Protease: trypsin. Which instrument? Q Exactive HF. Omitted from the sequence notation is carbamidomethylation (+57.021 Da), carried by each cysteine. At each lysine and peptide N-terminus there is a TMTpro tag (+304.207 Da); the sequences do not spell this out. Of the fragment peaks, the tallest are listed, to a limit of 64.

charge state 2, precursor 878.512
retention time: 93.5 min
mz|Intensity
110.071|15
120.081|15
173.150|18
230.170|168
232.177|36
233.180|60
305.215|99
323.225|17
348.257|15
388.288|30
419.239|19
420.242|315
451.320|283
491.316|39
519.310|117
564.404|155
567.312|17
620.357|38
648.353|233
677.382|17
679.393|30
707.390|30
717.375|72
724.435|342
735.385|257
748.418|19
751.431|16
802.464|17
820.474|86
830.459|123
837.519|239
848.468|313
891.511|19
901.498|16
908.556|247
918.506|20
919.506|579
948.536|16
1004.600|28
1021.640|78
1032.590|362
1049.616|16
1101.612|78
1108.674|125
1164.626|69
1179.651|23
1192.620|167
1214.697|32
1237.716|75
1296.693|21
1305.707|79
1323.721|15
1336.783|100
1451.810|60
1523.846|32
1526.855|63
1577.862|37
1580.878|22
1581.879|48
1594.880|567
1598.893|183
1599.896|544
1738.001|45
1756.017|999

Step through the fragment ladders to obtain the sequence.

The precursor ion (m/z 878.512, charge 2+) has a neutral mass of 1755.009 Da.

Series: y; read from: C-terminus; start: water plus a proton (19.018):
y1 451.320: +432.302 = K(+304.21)
y2 564.404: +113.084 = L/I
y3 724.435: +160.031 = C(+57.02)
y4 837.519: +113.084 = L/I
y5 908.556: +71.037 = A
y6 1021.640: +113.084 = L/I
y7 1108.674: +87.034 = S
y8 1237.716: +129.042 = E
y9 1336.783: +99.067 = V
MH+ exceeds the last y ion by 419.23, corresponding to D with the terminal +304.21

b ladder, starting at 1.007 for a proton, read from the N-terminus:
b1 420.242: +419.235 = D with the terminal +304.21
b2 519.310: +99.068 = V
b3 648.353: +129.043 = E
b4 735.385: +87.032 = S
b5 848.468: +113.083 = L/I
b6 919.506: +71.038 = A
b7 1032.590: +113.084 = L/I
b8 1192.620: +160.030 = C(+57.02)
b9 1305.707: +113.087 = L/I
(MH+ - H2O) less the final b ion: 432.30 = K(+304.21)

Sequence matched: DVESLALCLK (theoretical mass 1755.010 Da). Note that the steps do not separate L from I.

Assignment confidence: secure
Annotated peaks:
305.215 cleaved tag
420.242 b1
451.320 y1
491.316 a2
519.310 b2
564.404 y2
620.357 a3
648.353 b3
707.390 a4
717.375 b4-18
724.435 y3
735.385 b4
820.474 a5
830.459 b5-18
837.519 y4
848.468 b5
891.511 a6
901.498 b6-18
908.556 y5
919.506 b6
1004.600 a7
1021.640 y6
1032.590 b7
1108.674 y7
1164.626 a8
1192.620 b8
1237.716 y8
1305.707 b9
1336.783 y9
1756.017 precursor